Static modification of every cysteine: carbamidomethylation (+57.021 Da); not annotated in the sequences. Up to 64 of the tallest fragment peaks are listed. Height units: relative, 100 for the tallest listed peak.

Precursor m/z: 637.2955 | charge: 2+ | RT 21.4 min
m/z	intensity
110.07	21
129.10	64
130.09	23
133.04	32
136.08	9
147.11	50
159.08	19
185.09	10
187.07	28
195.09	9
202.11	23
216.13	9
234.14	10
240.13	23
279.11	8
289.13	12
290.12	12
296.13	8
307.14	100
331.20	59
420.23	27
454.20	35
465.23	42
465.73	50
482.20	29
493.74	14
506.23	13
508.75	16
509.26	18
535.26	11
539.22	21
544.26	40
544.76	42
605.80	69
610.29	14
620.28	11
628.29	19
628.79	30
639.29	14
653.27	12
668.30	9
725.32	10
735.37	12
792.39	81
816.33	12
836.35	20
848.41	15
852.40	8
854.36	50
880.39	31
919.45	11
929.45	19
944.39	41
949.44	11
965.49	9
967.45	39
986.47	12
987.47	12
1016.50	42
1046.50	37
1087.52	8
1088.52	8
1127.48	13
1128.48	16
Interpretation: GETGHGVSELCK (0.99)
Formula: C51H84N16O20S
Monoisotopic mass: 1272.5769 Da
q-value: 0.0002
Observed mass: 1272.576 Da
Specificity: one end was not made by the enzyme
Annotated peaks:
110.07	21	imm H
129.10	64	y1-H2O
130.09	23	y1-NH3
133.04	32	imm C(cam)
136.08	9	?
147.11	50	y1
159.08	19	a2
185.09	10	?
187.07	28	b2
195.09	9	internal GH
202.11	23	?
216.13	9	?
234.14	10	?
240.13	23	?
279.11	8	?
289.13	12	y2-H2O
290.12	12	y2-NH3
296.13	8	internal TGH
307.14	100	y2
331.20	59	?
420.23	27	y3
454.20	35	a5
465.23	42	y8(2+)
465.73	50	?
482.20	29	b5
493.74	14	y9(2+)
506.23	13	?
508.75	16	?
509.26	18	?
535.26	11	y10-H2O(2+)
539.22	21	b6
544.26	40	y10(2+)
544.76	42	y10(2+) 13C
605.80	69	?
610.29	14	?
620.28	11	b7-H2O
628.29	19	parent-H2O(2+)
628.79	30	?
639.29	14	?
653.27	12	?
668.30	9	?
725.32	10	b8
735.37	12	y6
792.39	81	y7
816.33	12	?
836.35	20	b9-H2O
848.41	15	?
852.40	8	?
854.36	50	b9
880.39	31	?
919.45	11	?
929.45	19	y8
944.39	41	?
949.44	11	b10-H2O
965.49	9	?
967.45	39	b10
986.47	12	y9
987.47	12	y9 13C
1016.50	42	?
1046.50	37	?
1087.52	8	y10
1088.52	8	y10 13C
1127.48	13	b11
1128.48	16	b11 13C

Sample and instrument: The analysed material came from Prevotella intermedia ATCC 25611 = DSM 20706. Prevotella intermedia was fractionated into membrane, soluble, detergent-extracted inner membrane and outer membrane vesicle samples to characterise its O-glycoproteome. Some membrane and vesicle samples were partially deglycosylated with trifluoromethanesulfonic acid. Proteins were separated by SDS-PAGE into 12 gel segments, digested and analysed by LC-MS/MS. Experimental condition: strain: ATCC 25611. The protease used was trypsin. The experiment used Orbitrap Fusion Lumos as its mass spectrometer.